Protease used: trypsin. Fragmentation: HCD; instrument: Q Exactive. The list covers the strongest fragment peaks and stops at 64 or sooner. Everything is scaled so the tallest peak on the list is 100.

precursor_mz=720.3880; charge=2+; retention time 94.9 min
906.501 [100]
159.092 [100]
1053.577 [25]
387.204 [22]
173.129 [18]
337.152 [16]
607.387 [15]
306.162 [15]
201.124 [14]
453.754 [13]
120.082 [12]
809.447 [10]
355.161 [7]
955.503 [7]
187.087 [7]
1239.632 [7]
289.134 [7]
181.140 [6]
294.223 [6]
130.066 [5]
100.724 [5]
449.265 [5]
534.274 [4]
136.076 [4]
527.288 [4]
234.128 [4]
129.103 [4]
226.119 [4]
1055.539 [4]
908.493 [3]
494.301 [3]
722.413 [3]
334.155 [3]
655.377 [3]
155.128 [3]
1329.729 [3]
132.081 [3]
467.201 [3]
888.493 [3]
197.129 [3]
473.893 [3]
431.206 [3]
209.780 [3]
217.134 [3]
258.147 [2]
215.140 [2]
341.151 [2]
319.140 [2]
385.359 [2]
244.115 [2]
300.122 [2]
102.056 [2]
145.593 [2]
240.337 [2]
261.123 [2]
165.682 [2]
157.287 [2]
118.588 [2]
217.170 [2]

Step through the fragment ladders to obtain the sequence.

Precursor m/z 720.3880, charge 2+, neutral mass 1438.761 Da.

From a start of water plus a proton (19.018), the y ions read from the C-terminal end:
y1 181.140: +162.122 = R(+6.02)
y2 294.223: +113.083 = L/I
y4 494.301: +200.078 = perhaps A + E, or C + P (order unknown)
y5 607.387: +113.086 = L/I
y6 722.413: +115.026 = D
y7 809.447: +87.034 = S
y8 906.501: +97.054 = P
y9 1053.577: +147.076 = F
Delta (MH+ - last y): 386.19 = an unassigned stretch

We read the b series from the N-terminus, starting from a proton (1.007):
b2 201.124: +200.117 = perhaps L/I + S, or T + V (order unknown)
b3 387.204: +186.080 = W
b4 534.274: +147.070 = F

Sequence with mass gaps: [200.117]WFPSDL[200.078]LR(+6.02). Read L as L or I.

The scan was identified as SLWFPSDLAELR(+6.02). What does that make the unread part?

Gap 200.117 -> SL (200.116)
Gap 200.078 -> AE (200.080)
Peptide mass: 1438.755 Da (calculated).

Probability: 99%
Peaks accounted for: 102.056 (imm(E)); 120.082 (imm(F)); 159.092 (imm(W)); 173.129 (a2); 181.140 (y1); 201.124 (b2); 294.223 (y2); 300.122 (int PSD); 306.162 (int WF-28); 334.155 (int WF); 387.204 (b3); 431.206 (int WFP); 453.754 (y8^2+); 494.301 (y4); 527.288 (y9^2+); 534.274 (b4); 607.387 (y5); 722.413 (y6); 809.447 (y7); 888.493 (y8-18); 906.501 (y8); 1053.577 (y9)